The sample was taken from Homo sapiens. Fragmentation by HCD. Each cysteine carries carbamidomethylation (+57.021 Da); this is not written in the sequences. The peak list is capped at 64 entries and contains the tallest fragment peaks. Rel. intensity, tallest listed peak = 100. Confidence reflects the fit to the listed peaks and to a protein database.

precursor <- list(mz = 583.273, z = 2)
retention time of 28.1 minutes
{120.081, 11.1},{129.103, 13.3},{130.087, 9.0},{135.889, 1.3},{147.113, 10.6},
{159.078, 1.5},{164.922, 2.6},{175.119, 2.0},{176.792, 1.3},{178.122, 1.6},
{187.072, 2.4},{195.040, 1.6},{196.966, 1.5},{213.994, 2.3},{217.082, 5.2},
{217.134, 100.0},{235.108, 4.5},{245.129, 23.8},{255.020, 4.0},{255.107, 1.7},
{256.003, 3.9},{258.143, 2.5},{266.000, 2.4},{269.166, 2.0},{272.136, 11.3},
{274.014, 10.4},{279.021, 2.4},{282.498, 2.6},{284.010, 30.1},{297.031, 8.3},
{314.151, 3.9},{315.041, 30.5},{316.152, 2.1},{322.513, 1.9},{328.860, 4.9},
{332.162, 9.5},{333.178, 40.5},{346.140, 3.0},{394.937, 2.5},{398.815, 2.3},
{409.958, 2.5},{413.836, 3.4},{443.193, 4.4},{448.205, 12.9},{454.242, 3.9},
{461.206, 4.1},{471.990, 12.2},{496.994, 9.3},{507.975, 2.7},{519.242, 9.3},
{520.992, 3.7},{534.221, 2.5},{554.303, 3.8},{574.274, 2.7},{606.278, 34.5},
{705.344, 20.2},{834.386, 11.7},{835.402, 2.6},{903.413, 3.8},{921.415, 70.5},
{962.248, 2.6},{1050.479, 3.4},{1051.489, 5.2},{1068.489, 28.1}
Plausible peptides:
- PFSEVSADGEK (0.99)
Modified residues: none; Elemental formula: C50H76N12O20; Theoretical neutral mass: 1164.5299 Da; Order taken from the database: G9-E10
Fragment ions: 217.134 (a(2)); 921.415 (y(9)); 333.178 (y(3)); 606.278 (y(6)); 1068.489 (y(10)); 245.129 (b(2)); 705.344 (y(7)); 129.103 (y(1)-H2O); 448.205 (y(4)); 834.386 (y(8)); 120.081 (imm F); 147.113 (y(1)); 332.162 (b(3)); 519.242 (y(5)); 130.087 (y(1)-NH3); 217.082 (internal SE); 235.108 (internal FS); 443.193 (b(4)-H2O); 461.206 (b(4)); 314.151 (b(3)-H2O); 903.413 (y(9)-H2O); 1050.479 (y(10)-H2O); 574.274 (precursor-H2O^2); 258.143 (y(2)-H2O); 187.072 (internal AD); 316.152 (y(3)-NH3); 159.078 (internal SA)